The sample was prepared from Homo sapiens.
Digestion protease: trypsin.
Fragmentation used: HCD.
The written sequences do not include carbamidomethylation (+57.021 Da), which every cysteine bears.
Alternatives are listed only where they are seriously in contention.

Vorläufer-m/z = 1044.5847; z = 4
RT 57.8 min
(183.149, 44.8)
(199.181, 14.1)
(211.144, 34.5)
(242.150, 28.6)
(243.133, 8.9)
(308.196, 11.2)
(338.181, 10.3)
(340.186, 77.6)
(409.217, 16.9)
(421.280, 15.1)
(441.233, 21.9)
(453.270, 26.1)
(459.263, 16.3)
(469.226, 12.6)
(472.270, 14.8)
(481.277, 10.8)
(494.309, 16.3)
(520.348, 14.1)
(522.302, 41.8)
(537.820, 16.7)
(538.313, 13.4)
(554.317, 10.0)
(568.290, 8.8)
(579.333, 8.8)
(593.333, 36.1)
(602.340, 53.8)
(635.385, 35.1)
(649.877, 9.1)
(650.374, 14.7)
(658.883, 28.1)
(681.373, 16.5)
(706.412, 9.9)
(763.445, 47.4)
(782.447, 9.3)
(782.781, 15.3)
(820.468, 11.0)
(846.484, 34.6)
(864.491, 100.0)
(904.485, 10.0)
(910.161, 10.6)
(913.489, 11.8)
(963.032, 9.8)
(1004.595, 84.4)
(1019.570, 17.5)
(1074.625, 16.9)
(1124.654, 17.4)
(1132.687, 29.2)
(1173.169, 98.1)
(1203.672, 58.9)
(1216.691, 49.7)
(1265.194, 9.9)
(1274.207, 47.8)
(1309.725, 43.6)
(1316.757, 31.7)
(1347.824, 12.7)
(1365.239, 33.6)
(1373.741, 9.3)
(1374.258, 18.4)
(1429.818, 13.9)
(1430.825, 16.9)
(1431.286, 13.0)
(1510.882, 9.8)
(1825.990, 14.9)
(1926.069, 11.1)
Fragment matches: 469.226: y3 +YMR, 568.290: y4 +V, 681.373: y5 +L, 1004.595: y8 +PLI, 1132.687: y9 +K, 1347.824: y11 +SK, 1510.882: y12 +Y, 820.468: y13++ +E, 1825.990: y15 +GE, 913.489: y15++, 963.032: y16++ +V, 1019.570: y17++ +I, 1124.654: y19++ +PI, 1173.169: y20++ +P, 782.447: y20+++, 1216.691: y21++ +S, 1274.207: y22++ +D, 1309.725: y23++ +A, 1373.741: y24++ +Q, 409.217: b4, 522.302: b5 +I, 635.385: b6 +L, 763.445: b7 +Q, 864.491: b8 +T, 481.277: b9++ +P, 1074.625: b10 +I, 537.820: b10++, 1203.672: b11 +E, 602.340: b11++, 1316.757: b12 +I, 658.883: b12++, 904.485: y15-H2O++, 1265.194: y22-H2O++, 1365.239: y24-NH3++, 846.484: b8-H2O, 472.270: b9-H2O++, 593.333: b11-H2O++, 649.877: b12-H2O++, 650.374: b12-NH3++, 706.412: b13-H2O++, 494.309: a5, 183.149: int PI-CO, 211.144: int PI, 242.150: int LQ, 243.133: int IE, 308.196: int PPI, 338.181: int LSH, 340.186: int PIE, 421.280: int PPII, 441.233: int TPIE, 453.270: int PIEI, 520.348: int PPIIV, 782.781: y20+++ iso1
Likeliest peptide: ALSHILQTPIEIIQADSPPIIVGEEYSKKPLILVYMR (confidence 99%)
Modified residues: none; Elemental formula: C193H316N46O54S; Calculated mass: 4174.3116 Da; Explained intensity: 91%; Bonds covered: 26 of 36; Organism: Homo sapiens